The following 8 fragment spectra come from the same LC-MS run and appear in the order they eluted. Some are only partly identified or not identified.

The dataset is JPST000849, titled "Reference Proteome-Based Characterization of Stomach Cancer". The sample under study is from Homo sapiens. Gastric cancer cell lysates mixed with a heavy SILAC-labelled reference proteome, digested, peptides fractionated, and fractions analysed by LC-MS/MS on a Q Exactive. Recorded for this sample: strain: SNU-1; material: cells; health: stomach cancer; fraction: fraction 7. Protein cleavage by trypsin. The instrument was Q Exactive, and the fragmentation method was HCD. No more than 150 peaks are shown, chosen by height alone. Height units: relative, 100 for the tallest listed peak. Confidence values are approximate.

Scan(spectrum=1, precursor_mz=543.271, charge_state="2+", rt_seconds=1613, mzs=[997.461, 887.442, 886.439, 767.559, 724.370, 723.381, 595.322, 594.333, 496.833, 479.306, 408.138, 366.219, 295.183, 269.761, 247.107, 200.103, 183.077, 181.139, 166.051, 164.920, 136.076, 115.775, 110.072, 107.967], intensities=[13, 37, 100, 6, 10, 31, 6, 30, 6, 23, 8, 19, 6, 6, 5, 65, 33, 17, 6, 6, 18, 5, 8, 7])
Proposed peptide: AQYEDIANR[Label:13C(6)], secure, 99%
Modified residues: a heavy SILAC label on R9 | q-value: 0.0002 | Residues whose order the peaks leave open: A1-Q2
Peak assignments: 181.139 is y(1) +R[Label:13C(6)], 295.183 is y(2) +N, 366.219 is y(3) +A, 479.306 is y(4) +I, 594.333 is y(5) +D, 723.381 is y(6) +E, 886.439 is y(7) +Y, 200.103 is b(2) +AQ, 997.461 is y(8)-NH3, 183.077 is b(2)-NH3, 136.076 is imm(Y), 887.442 is y(7) iso1

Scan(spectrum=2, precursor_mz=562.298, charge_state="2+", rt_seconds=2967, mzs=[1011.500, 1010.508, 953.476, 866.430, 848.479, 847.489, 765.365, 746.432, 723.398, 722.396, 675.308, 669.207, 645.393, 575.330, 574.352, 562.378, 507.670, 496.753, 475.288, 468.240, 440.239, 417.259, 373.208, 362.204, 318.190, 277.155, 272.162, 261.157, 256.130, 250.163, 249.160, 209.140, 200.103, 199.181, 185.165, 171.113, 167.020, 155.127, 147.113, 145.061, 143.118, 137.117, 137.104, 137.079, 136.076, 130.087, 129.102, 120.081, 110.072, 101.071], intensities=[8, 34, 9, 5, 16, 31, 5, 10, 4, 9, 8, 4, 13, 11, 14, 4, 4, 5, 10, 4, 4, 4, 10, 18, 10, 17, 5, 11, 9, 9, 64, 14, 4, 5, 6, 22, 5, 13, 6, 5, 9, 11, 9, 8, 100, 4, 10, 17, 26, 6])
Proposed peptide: IGSGSFGTVYK[Label:13C(6)15N(2)], secure, 99%
Modified residues: a heavy SILAC label on K11 | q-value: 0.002 | Residues whose order the peaks leave open: S3-S5, G7-T8
Peak assignments: 155.127 is y(1) +K[Label:13C(6)15N(2)], 318.190 is y(2) +Y, 417.259 is y(3) +V, 575.330 is y(5) +GT, 722.396 is y(6) +F, 953.476 is y(9) +SGS, 1010.508 is y(10) +G, 171.113 is b(2) +IG, 137.117 is y(1)-H2O, 468.240 is y(9)-H2O^2, 496.753 is y(10)-H2O^2, 143.118 is a(2), 145.061 is internal GS, 120.081 is imm(F), 136.076 is imm(Y), 137.079 is imm(Y) iso1, 723.398 is y(6) iso1

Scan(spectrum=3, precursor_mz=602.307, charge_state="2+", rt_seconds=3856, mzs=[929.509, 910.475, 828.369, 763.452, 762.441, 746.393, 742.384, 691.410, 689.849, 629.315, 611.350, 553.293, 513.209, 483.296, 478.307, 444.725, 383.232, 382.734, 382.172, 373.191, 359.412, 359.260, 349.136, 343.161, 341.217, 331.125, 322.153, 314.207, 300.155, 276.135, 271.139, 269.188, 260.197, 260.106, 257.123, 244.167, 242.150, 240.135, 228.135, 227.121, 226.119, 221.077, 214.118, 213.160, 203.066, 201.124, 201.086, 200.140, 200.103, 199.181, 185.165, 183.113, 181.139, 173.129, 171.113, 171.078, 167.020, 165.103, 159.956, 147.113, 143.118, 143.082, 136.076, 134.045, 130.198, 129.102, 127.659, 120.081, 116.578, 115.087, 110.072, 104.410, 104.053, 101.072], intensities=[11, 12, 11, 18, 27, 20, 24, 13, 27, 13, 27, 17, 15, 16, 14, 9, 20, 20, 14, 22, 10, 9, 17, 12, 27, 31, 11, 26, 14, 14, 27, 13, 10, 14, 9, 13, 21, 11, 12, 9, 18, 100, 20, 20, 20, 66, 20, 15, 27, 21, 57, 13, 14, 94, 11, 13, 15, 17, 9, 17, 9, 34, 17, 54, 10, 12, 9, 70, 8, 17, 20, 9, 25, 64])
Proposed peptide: LVQAAQMLQSD, secure, 99%
Modified residues: none | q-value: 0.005 | From protein: Vinculin (VCL, P18206) | Taxon: Homo sapiens | Residues whose order the peaks leave open: L1-V2
Peak assignments: 134.045 is y(1) +D, 221.077 is y(2) +S, 349.136 is y(3) +Q, 213.160 is b(2) +LV, 341.217 is b(3) +Q, 483.296 is b(5) +AA, 611.350 is b(6) +Q, 742.384 is b(7) +M, 203.066 is y(2)-H2O, 331.125 is y(3)-H2O, 185.165 is a(2), 271.139 is internal QAA, 373.191 is internal QML, 101.072 is imm(Q), 104.053 is imm(M)

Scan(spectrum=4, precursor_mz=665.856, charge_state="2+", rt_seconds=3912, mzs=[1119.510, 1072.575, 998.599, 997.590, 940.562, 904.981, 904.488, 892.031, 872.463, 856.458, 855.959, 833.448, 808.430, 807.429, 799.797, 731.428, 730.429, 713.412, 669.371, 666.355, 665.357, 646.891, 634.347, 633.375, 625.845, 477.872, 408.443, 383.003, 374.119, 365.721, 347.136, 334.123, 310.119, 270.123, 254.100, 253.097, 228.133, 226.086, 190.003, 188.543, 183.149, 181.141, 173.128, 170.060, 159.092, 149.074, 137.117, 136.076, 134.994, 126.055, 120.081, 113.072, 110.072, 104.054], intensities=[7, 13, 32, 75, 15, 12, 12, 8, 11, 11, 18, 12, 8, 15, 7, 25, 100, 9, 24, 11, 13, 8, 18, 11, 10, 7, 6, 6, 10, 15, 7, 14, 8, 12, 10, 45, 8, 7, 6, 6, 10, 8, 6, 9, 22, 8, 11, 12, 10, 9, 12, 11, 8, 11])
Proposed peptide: WM[Oxidation]GPIPPAVNAR[Label:13C(6)], favoured, 80%
Peak assignments: 181.141 is y(1) +R[Label:13C(6)], 633.375 is y(6), 730.429 is y(7) +P, 365.721 is y(7)^2, 940.562 is y(9) +PI, 997.590 is y(10) +G, 334.123 is b(2) +WM[Oxidation], 713.412 is y(7)-NH3, 270.123 is b(2)-CH4SO, 104.054 is imm(M), 159.092 is imm(W), 731.428 is y(7) iso1, 998.599 is y(10) iso1

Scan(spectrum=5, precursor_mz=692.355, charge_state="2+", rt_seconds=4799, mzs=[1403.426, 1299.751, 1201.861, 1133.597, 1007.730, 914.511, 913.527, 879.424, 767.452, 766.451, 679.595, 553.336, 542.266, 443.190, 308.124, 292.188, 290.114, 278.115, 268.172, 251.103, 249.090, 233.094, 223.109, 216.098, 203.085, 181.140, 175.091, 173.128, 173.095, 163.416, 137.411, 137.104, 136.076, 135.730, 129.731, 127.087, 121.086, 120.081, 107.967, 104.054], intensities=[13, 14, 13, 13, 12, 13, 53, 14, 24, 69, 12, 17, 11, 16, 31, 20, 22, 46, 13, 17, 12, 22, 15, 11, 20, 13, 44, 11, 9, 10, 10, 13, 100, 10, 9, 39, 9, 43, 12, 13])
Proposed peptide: YSGYFGGVTALSR[Label:13C(6)], secure, 99%
Modified residues: a heavy SILAC label on R13 | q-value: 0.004 | From protein: Beta-1,4-galactosyltransferase 4 (B4GALT4, O60513) | Taxon: Homo sapiens | Residues whose order the peaks leave open: Y1-S2, G6-V8, T9-L11
Peak assignments: 181.140 is y(1) +R[Label:13C(6)], 268.172 is y(2) +S, 553.336 is y(5) +TAL, 766.451 is y(8) +GGV, 913.527 is y(9) +F, 1133.597 is y(11) +GY, 251.103 is b(2) +YS, 308.124 is b(3) +G, 233.094 is b(2)-H2O, 290.114 is b(3)-H2O, 223.109 is a(2), 120.081 is imm(F), 136.076 is imm(Y), 121.086 is imm(F) iso1, 767.452 is y(8) iso1

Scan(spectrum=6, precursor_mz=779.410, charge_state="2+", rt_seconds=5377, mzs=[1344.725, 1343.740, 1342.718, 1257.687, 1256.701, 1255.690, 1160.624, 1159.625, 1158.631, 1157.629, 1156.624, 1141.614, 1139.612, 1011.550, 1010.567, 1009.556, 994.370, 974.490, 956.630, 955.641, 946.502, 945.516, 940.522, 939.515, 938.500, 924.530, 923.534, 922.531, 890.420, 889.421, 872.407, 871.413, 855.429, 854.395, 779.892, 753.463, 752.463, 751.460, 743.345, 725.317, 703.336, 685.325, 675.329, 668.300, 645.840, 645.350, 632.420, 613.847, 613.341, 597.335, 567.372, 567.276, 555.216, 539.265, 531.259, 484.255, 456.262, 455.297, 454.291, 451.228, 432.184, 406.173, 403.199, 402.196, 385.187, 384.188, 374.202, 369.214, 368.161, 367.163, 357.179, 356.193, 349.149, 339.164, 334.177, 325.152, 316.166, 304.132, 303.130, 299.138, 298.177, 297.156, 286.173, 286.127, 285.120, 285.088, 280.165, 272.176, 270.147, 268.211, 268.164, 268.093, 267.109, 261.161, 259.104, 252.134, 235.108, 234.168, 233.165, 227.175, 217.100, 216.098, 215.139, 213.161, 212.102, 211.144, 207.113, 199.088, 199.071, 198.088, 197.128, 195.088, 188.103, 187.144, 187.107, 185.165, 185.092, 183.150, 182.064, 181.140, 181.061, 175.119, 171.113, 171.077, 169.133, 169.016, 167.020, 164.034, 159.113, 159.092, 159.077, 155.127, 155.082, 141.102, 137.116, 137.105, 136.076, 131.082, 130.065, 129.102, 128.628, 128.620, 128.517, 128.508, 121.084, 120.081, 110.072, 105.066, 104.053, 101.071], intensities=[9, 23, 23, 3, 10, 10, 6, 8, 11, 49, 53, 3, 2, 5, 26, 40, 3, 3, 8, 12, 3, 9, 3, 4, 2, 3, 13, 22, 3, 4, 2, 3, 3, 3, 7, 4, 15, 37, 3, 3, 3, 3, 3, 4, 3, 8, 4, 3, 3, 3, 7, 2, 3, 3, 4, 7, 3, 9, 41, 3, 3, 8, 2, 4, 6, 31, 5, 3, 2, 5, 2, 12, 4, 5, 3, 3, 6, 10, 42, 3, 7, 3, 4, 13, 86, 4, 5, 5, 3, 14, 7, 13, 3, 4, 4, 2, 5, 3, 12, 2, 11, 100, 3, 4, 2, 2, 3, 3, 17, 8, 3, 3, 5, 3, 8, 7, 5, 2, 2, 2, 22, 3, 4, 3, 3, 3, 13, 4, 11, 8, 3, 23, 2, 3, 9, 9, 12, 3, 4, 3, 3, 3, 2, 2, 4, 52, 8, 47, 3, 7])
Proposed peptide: SQSVFSGNPSIWLK[Label:13C(6)15N(2)], secure, 99%
Modified residues: a heavy SILAC label on K14 | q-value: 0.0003 | From protein: Transmembrane protein 214 (TMEM214, Q6NUQ4) | Taxon: Homo sapiens | Residues whose order the peaks leave open: S1-Q2, G7-N8, P9-S10
Peak assignments: 155.127 is y(1) +K[Label:13C(6)15N(2)], 268.211 is y(2) +L, 454.291 is y(3) +W, 567.372 is y(4) +I, 751.460 is y(6) +PS, 922.531 is y(8) +GN, 1009.556 is y(9) +S, 1156.624 is y(10) +F, 1255.690 is y(11) +V, 1342.718 is y(12) +S, 216.098 is b(2) +SQ, 303.130 is b(3) +S, 402.196 is b(4) +V, 137.116 is y(1)-H2O, 198.088 is b(2)-H2O, 199.071 is b(2)-NH3, 285.120 is b(3)-H2O, 384.188 is b(4)-H2O, 531.259 is b(5)-H2O, 188.103 is a(2), 374.202 is a(4), 159.113 is internal SV-CO, 185.092 is internal PS, 187.107 is internal SV, 207.113 is internal FS-CO, 212.102 is internal NP, 235.108 is internal FS, 259.104 is internal SGN, 280.165 is internal PSI-H2O, 298.177 is internal PSI, 316.166 is internal SVF-H2O, 334.177 is internal SVF, 406.173 is internal FSGN, 484.255 is internal PSIW, 101.071 is imm(Q), 120.081 is imm(F), 159.092 is imm(W), 121.084 is imm(F) iso1, 217.100 is b(2) iso1, 304.132 is b(3) iso1, 385.187 is b(4)-H2O iso1, 455.297 is y(3) iso1, 752.463 is y(6) iso1, 753.463 is y(6) iso2, 923.534 is y(8) iso1, 924.530 is y(8) iso2, 1010.567 is y(9) iso1, 1157.629 is y(10) iso1, 1158.631 is y(10) iso2, 1159.625 is y(10) iso3, 1256.701 is y(11) iso1

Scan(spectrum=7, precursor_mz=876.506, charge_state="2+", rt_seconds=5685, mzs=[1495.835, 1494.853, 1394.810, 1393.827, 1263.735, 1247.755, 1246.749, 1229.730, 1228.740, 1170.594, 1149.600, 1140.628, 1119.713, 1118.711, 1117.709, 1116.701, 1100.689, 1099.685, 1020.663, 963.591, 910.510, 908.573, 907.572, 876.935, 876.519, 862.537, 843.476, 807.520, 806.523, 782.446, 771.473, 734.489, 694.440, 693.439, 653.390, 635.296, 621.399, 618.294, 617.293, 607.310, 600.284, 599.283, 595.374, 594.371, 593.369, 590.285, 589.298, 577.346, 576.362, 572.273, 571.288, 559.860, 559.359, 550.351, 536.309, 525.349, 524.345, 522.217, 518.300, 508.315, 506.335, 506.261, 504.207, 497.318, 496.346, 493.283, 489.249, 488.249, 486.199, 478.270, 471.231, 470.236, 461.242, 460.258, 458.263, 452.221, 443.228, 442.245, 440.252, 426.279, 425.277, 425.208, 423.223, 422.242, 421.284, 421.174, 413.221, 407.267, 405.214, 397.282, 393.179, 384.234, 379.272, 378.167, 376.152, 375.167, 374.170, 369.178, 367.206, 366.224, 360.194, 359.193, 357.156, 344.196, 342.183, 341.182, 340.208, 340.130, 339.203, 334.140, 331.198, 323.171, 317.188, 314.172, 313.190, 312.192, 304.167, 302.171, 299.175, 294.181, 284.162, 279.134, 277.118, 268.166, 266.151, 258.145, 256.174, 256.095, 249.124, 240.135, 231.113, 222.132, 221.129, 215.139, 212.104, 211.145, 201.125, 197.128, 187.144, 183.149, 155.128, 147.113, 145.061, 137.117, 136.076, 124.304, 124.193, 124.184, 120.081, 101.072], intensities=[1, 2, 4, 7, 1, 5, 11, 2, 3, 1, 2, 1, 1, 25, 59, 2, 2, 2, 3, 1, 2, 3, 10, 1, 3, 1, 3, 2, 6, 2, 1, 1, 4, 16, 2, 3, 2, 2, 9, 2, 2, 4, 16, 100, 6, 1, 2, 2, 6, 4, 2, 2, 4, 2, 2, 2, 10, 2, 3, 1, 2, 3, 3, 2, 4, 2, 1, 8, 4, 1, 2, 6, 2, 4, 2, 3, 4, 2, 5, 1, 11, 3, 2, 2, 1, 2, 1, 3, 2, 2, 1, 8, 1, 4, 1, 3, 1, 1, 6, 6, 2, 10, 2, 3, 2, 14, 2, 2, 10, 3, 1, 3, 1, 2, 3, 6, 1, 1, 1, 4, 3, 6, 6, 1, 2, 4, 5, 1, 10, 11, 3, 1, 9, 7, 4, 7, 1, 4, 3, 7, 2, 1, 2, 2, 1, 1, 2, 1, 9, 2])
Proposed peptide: GSLTFEPLTLVPIQTK[Label:13C(6)15N(2)], secure, 99%
Modified residues: a heavy SILAC label on K16 | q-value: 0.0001 | From protein: Xaa-Pro aminopeptidase 1 (XPNPEP1, Q9NQW7) | Taxon: Homo sapiens | Residues whose order the peaks leave open: G1-S2
Peak assignments: 155.128 is y(1) +K[Label:13C(6)15N(2)], 256.174 is y(2) +T, 384.234 is y(3) +Q, 497.318 is y(4) +I, 594.371 is y(5) +P, 693.439 is y(6) +V, 806.523 is y(7) +L, 907.572 is y(8) +T, 1020.663 is y(9) +L, 1117.709 is y(10) +P, 559.359 is y(10)^2, 1246.749 is y(11) +E, 1393.827 is y(12) +F, 1494.853 is y(13) +T, 145.061 is b(2) +GS, 258.145 is b(3) +L, 359.193 is b(4) +T, 506.261 is b(5) +F, 137.117 is y(1)-H2O, 366.224 is y(3)-H2O, 367.206 is y(3)-NH3, 576.362 is y(5)-H2O, 577.346 is y(5)-NH3, 1100.689 is y(10)-NH3, 550.351 is y(10)-H2O^2, 1228.740 is y(11)-H2O, 240.135 is b(3)-H2O, 341.182 is b(4)-H2O, 488.249 is b(5)-H2O, 617.293 is b(6)-H2O, 1140.628 is b(11)-H2O, 331.198 is a(4), 478.270 is a(5), 183.149 is internal PL-CO, 187.144 is internal LT-CO, 197.128 is internal VP, 201.125 is internal SL, 211.145 is internal PL, 215.139 is internal LT, 221.129 is internal TF-CO, 231.113 is internal TF-H2O, 249.124 is internal TF, 277.118 is internal FE, 284.162 is internal SLT-H2O, 294.181 is internal PLT-H2O, 302.171 is internal SLT, 312.192 is internal PLT, 339.203 is internal PIQ, 374.170 is internal FEP, 378.167 is internal TFE, 425.277 is internal PLTL, 440.252 is internal PIQT, 524.345 is internal PLTLV, 621.399 is internal PLTLVP, 101.072 is imm(Q), 120.081 is imm(F), 222.132 is internal TF-CO iso1, 340.208 is internal PIQ iso1, 342.183 is b(4)-H2O iso1, 360.194 is b(4) iso1, 426.279 is internal PLTL iso1, 489.249 is b(5)-H2O iso1, 525.349 is internal PLTLV iso1, 559.860 is y(10)^2 iso1, 595.374 is y(5) iso1, 618.294 is b(6)-H2O iso1, 694.440 is y(6) iso1, 807.520 is y(7) iso1, 908.573 is y(8) iso1, 1118.711 is y(10) iso1, 1119.713 is y(10) iso2, 1247.755 is y(11) iso1

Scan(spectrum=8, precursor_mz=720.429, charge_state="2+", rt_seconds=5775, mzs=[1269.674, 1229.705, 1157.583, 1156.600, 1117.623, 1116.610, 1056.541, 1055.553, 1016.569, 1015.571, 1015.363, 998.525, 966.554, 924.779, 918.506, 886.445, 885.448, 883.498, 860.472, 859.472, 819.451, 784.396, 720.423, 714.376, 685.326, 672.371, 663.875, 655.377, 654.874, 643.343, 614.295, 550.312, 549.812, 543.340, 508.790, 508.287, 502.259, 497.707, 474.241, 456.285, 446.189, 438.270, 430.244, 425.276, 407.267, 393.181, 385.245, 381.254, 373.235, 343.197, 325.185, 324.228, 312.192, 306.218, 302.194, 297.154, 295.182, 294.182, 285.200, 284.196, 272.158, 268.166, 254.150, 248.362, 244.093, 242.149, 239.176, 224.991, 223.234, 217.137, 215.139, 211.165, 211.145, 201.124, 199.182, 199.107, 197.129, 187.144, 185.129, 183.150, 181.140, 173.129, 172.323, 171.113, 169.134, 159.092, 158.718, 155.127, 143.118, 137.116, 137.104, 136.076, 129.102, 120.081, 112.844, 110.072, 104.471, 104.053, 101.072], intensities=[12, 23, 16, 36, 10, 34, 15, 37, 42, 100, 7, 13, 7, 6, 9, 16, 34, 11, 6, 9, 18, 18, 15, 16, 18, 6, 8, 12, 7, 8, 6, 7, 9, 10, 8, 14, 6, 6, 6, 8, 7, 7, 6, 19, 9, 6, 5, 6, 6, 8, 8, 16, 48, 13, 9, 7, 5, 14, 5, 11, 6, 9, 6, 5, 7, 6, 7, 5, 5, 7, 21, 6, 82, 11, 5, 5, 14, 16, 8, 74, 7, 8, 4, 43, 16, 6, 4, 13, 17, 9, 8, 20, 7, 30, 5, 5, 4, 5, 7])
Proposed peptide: LPLTPVFEGLAFK[Label:13C(6)15N(2)], probable, 90%
Modified residues: a heavy SILAC label on K13 | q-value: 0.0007 | From protein: Nuclear pore complex protein Nup160 (NUP160, Q12769) | Taxon: Homo sapiens | Residues whose order the peaks leave open: G9-L10
Peak assignments: 155.127 is y(1) +K[Label:13C(6)15N(2)], 302.194 is y(2) +F, 373.235 is y(3) +A, 543.340 is y(5) +GL, 672.371 is y(6) +E, 819.451 is y(7) +F, 918.506 is y(8) +V, 1015.571 is y(9) +P, 508.287 is y(9)^2, 1116.610 is y(10) +T, 1229.705 is y(11) +L, 663.875 is y(12)^2 +P, 211.145 is b(2) +LP, 324.228 is b(3) +L, 425.276 is b(4) +T, 137.116 is y(1)-H2O, 998.525 is y(9)-NH3, 549.812 is y(10)-H2O^2, 654.874 is y(12)-H2O^2, 655.377 is y(12)-NH3^2, 306.218 is b(3)-H2O, 407.267 is b(4)-H2O, 183.150 is a(2), 720.423 is precursor^2, 143.118 is internal GL-CO, 169.134 is internal PV-CO, 171.113 is internal GL, 185.129 is internal LA, 187.144 is internal LT-CO, 197.129 is internal PV, 199.107 is internal TP, 215.139 is internal LT, 242.149 is internal GLA, 294.182 is internal PLT-H2O, 312.192 is internal PLT, 643.343 is internal PVFEGL, 120.081 is imm(F), 508.790 is y(9)^2 iso1, 550.312 is y(10)-H2O^2 iso1, 1016.569 is y(9) iso1, 1117.623 is y(10) iso1